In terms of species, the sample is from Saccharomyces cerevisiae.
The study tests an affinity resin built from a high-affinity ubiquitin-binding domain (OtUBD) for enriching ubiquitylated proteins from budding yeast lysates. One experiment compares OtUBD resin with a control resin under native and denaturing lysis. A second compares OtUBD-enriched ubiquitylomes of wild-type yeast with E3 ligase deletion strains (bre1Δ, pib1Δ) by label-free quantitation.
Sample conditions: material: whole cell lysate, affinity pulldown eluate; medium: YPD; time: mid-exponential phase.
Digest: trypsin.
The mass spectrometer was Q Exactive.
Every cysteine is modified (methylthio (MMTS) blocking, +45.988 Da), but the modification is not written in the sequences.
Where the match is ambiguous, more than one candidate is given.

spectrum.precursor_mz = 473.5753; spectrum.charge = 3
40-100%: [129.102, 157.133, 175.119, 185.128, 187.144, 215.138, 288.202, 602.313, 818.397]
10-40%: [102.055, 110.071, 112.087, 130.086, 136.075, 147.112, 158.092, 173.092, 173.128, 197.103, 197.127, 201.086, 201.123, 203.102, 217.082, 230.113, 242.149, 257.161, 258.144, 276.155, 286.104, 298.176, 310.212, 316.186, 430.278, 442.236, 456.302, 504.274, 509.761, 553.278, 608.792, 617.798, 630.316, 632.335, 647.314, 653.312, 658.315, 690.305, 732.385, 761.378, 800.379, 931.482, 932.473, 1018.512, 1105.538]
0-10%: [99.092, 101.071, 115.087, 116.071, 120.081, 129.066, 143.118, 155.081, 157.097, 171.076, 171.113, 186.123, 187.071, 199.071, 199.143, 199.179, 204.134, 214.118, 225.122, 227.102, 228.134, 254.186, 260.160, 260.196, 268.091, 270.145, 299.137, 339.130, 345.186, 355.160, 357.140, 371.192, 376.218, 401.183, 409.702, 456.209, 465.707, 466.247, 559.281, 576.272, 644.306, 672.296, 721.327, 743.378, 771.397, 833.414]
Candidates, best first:
* LAESSIGEAREEK, 0.99
Formula: C58H99N17O24
Intensity explained: 39%
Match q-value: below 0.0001
Protein: Translation machinery-associated protein 22 (TMA22, P47089)
Organism: Saccharomyces cerevisiae
Neutral mass: 1417.704 Da
Matched peaks: 102.055 [E immonium]; 112.087 [R-NH3 immonium]; 129.102 [y1-H2O]; 130.086 [y1-NH3]; 147.112 [y1]; 157.133 [a2]; 185.128 [b2]; 203.102 [y3^2]; 258.144 [y2-H2O]; 276.155 [y2]; 371.192 [internal IGEA]; 409.702 [y7^2]; 466.247 [y8^2]; 509.761 [y9^2]; 553.278 [y10^2]; 608.792 [y11-H2O^2]; 617.798 [y11^2]; 632.335 [y5]; 644.306 [y12-H2O^2]; 653.312 [y12^2]; 761.378 [y6]; 818.397 [y7]; 931.482 [y8]; 1018.512 [y9]; 1105.538 [y10]
Another precursor seems to contribute: GRLDSELR (2+, m/z 473.26): 175.119 [y1]; 288.202 [y2]; 442.236 [b4]; 504.274 [y4]; 658.315 [b6]; 732.385 [y6]; 771.397 [b7]